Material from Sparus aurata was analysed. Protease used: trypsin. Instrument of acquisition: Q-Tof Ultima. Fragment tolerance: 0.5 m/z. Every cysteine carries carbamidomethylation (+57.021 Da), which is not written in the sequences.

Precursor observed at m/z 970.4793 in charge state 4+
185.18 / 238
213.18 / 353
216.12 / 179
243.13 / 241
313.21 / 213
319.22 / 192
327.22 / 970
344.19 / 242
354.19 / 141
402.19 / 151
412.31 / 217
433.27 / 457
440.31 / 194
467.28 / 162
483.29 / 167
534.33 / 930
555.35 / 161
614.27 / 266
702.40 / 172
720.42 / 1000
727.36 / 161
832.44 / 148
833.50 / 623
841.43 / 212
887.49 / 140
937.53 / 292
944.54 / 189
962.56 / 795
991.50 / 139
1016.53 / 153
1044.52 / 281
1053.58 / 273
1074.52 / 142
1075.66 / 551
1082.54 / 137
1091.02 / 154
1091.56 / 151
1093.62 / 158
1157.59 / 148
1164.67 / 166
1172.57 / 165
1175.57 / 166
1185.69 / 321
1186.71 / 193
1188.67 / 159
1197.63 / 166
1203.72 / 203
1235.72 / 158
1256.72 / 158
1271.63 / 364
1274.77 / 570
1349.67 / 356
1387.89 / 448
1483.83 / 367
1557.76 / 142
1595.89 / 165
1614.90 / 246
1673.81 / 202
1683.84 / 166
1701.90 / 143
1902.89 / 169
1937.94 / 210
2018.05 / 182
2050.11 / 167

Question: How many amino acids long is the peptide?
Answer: 35 residues in total.

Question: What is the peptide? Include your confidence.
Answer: {"LVNLGCAMGHPSFVMSNSFTNQVLAQIELWTNTAK": "99%"}

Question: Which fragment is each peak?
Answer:
y3: 319.22
y4: 433.27
y5: 534.33
y6: 720.42
y7: 833.50
y8: 962.56
y9: 1075.66
y10: 1203.72
y11: 1274.77
y12: 1387.89
y14: 1614.90
b2: 213.18
b3: 327.22
b4: 440.31
b10: 1053.58
b14: 1483.83
b16: 1701.90
b18: 1902.89
b19: 2050.11
y6-H2O: 702.40
y8-H2O: 944.54
y11-H2O: 1256.72
b8-H2O: 841.43
b16-H2O: 1683.84
b19-H2O^2: 1016.53
a2: 185.18
a4: 412.31

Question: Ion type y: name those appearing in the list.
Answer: y3, y4, y5, y6, y7, y8, y9, y10, y11, y12 and y14.

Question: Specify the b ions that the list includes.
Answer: b2, b3, b4, b10, b14, b16, b18 and b19.